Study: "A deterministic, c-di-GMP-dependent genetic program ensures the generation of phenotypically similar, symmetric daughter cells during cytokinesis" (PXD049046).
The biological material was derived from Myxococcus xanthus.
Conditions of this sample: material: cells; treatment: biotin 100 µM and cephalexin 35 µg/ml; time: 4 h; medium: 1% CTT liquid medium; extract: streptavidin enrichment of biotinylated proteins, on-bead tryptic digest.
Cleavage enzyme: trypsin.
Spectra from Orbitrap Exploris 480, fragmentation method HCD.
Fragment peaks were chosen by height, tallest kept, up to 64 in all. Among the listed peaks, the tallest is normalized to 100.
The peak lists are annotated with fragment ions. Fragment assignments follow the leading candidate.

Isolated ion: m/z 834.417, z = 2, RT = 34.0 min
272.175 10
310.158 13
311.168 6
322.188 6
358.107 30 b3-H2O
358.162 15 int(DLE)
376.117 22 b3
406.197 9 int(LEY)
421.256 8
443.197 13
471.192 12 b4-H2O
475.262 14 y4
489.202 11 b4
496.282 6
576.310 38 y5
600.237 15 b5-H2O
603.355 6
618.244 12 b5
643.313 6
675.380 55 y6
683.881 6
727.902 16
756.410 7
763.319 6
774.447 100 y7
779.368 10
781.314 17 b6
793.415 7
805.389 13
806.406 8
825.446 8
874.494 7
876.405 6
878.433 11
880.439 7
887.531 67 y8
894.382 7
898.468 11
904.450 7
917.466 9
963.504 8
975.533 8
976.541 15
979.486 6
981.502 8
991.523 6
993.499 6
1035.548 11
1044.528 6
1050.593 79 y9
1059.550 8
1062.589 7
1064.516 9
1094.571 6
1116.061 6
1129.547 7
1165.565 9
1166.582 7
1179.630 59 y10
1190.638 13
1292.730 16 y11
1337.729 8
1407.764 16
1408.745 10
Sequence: EMDLEYIVVTSVNR (0.99)
Theoretical neutral mass: 1666.8236 Da
Cleavages seen: 8 of 13
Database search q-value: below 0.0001
Source protein: Lipoyl synthase (lipA, Q1D4N0)
Organism: Myxococcus xanthus
Order not shown by the fragments: E1-D3, S11-R14